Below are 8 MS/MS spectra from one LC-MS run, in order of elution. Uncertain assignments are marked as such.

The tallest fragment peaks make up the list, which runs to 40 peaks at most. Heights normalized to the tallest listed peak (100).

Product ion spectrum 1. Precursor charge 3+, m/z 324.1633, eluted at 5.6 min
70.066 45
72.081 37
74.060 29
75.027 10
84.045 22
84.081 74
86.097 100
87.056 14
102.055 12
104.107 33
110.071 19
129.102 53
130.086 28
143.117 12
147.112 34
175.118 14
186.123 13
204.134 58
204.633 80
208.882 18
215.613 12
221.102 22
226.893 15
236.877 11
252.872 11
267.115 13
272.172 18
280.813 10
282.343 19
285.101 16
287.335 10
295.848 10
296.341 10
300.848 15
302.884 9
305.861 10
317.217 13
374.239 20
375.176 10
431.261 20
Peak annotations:
70.066	imm. P
74.060	y1++
84.081	imm. K-NH3
86.097	imm. L/I
110.071	imm. H
129.102	y1-H2O+
130.086	y1-NH3+
147.112	y1+
186.123	y2-H2O+
204.134	y2+
221.102	b2-CH4SO+
285.101	b2+
317.217	y3+
374.239	y4+
375.176	b8-H2O++
431.261	y5+
Candidates:
1) M[+15.9949]HPGTGGLGK, probability 0.99
Bond coverage: 6 of 9
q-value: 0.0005
Protein match: Coiled-coil domain-containing protein 141 (Ccdc141, E9Q8Q6)
Taxon: Mus musculus
Measured neutral mass: 969.468 Da

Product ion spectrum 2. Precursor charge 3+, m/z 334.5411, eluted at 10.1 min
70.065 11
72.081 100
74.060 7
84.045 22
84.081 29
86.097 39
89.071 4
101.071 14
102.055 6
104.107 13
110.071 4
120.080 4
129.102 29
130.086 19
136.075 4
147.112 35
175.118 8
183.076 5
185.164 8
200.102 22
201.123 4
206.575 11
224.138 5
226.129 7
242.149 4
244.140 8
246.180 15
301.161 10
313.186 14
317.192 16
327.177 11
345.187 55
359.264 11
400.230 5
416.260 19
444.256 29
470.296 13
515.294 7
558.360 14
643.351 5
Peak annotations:
72.081	imm. V
74.060	y1++
84.045	imm. Q-NH3
84.081	imm. K-NH3
86.097	imm. L/I
101.071	imm. Q
129.102	y1-H2O+
130.086	y1-NH3+
147.112	y1+
200.102	int AQ
201.123	int TV
226.129	b2-H2O+
242.149	int QL
244.140	b2+
246.180	y2+
313.186	int AQL
317.192	a3+
327.177	b3-H2O+
345.187	b3+
359.264	y3+
416.260	a4+
444.256	b4+
470.296	y4-NH3+
515.294	b5+
558.360	y5+
643.351	b6+
Candidates:
1) RSTVAQLVK, probability 0.99
Bond coverage: 7 of 8
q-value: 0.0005
Protein match: ATP synthase F(1) complex subunit alpha, mitochondrial (Atp5f1a, Q03265)
Taxon: Mus musculus
Measured neutral mass: 1000.601 Da

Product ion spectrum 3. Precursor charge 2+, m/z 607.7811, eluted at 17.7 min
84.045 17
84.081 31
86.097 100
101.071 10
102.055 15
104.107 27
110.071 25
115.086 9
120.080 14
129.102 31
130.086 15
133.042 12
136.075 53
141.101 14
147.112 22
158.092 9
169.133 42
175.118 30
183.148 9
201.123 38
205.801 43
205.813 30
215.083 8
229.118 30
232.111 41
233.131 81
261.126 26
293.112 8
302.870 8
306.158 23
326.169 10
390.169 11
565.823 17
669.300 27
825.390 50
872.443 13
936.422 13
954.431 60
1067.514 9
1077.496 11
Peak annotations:
84.045	imm. E-H2O
86.097	imm. L/I
102.055	imm. E
136.075	imm. Y
158.092	y1-NH3+
175.118	y1+
233.131	a2+
261.126	b2+
293.112	int YE
306.158	y2+
326.169	b3-CH4SO+
390.169	b3+
669.300	y5+
825.390	y7+
936.422	y8-H2O+
954.431	y8+
1067.514	y9+
Candidates:
1) M[+15.9949]IEGVAYEMR, probability 0.99
Bond coverage: 6 of 9
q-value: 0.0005
Protein match: Myosin-binding protein C, cardiac-type (Mybpc3, O70468)
Taxon: Mus musculus
Measured neutral mass: 1213.548 Da

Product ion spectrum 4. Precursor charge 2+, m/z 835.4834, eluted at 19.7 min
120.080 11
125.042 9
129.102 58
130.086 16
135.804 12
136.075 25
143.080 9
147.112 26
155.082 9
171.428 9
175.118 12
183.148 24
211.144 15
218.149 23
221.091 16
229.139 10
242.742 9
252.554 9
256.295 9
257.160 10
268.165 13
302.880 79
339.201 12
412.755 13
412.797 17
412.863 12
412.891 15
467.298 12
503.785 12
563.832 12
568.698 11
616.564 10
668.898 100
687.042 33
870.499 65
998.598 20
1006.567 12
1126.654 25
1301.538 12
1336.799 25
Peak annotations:
129.102	y1-H2O+
130.086	y1-NH3+
136.075	imm. Y
147.112	y1+
183.148	int IP-CO
211.144	int IP
218.149	y2+
221.091	b2+
257.160	int GAK
268.165	int GIP
339.201	int PIGA
467.298	int PIGAK
563.832	y11++
668.898	y13++
870.499	y8+
998.598	y9+
1126.654	y11+
1336.799	y13+
Candidates:
1) YGIPIGAKPTNVQLAK, probability 0.90
Bond coverage: 7 of 15
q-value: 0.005
Protein match: von Willebrand factor A domain-containing protein 8 (Vwa8, Q8CC88)
Taxon: Mus musculus
Measured neutral mass: 1668.952 Da

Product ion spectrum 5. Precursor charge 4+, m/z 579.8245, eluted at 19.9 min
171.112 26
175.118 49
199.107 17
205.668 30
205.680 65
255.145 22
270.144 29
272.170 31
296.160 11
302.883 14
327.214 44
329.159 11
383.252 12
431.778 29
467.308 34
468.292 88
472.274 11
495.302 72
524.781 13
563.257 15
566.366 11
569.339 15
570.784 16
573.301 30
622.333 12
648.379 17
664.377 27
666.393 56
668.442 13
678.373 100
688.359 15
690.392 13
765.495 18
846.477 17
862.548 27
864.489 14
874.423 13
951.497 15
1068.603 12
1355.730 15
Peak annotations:
171.112	int PT-CO
175.118	y1+
199.107	int PT
255.145	y2-NH3+
270.144	b3-H2O+
272.170	y2+
296.160	int PPT
468.292	y4+
472.274	y9-H2O++
524.781	b9++
569.339	y5+
573.301	b10++
648.379	y6-H2O+
666.393	y6+
678.373	b12++
846.477	y8-H2O+
864.489	y8+
951.497	b8+
1355.730	b12+
Candidates:
1) SSILQHERPPPLPPTPTPVPR, probability 0.99
Bond coverage: 10 of 20
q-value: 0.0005
Measured neutral mass: 2315.269 Da

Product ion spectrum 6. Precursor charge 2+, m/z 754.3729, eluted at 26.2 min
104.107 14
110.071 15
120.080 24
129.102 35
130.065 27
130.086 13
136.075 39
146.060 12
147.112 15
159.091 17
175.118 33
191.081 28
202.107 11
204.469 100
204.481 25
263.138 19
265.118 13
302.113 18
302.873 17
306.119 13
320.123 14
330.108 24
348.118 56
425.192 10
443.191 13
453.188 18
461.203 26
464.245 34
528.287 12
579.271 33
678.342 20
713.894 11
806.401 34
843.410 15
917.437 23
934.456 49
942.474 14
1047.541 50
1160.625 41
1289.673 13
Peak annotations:
110.071	imm. H
120.080	imm. F
159.091	imm. W
175.118	y1+
306.119	b3+
425.192	a4+
453.188	b4+
528.287	y6+
843.410	y8+
942.474	y9+
Candidates:
1) [-17.0265]-QGHFIVWEGAPGAR, probability 0.90
Bond coverage: 6 of 13
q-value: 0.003
Protein match: Obscurin (Obscn, A2AAJ9)
Taxon: Mus musculus
Measured neutral mass: 1506.731 Da

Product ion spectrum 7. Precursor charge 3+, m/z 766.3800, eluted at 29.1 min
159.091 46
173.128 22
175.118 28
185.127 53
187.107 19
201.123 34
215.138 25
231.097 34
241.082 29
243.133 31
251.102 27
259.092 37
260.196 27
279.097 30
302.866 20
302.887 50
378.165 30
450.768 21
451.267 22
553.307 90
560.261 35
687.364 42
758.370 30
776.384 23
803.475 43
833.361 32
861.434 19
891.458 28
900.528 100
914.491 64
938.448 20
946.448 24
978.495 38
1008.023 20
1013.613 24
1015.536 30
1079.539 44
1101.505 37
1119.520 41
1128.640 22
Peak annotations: none made
Candidates: no confident match
Measured neutral mass: 2296.118 Da

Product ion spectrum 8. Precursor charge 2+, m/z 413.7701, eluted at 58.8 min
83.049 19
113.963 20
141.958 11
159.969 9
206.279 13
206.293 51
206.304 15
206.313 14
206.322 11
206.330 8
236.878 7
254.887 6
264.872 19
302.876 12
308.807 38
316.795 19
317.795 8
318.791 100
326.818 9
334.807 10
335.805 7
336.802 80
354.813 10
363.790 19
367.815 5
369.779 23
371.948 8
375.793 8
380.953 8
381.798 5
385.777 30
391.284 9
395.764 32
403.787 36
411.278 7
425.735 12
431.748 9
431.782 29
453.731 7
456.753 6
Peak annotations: none made
Candidates: not identified
Measured neutral mass: 825.526 Da

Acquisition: Sample organism: Mus musculus. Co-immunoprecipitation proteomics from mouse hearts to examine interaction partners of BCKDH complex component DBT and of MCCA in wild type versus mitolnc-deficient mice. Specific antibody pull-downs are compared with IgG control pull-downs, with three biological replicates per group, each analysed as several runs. The sample: treatment: anti-MCCA antibody pull-down. Enzymatic digestion was performed using trypsin. For these measurements the instrument was Q Exactive and fragmentation was done by HCD.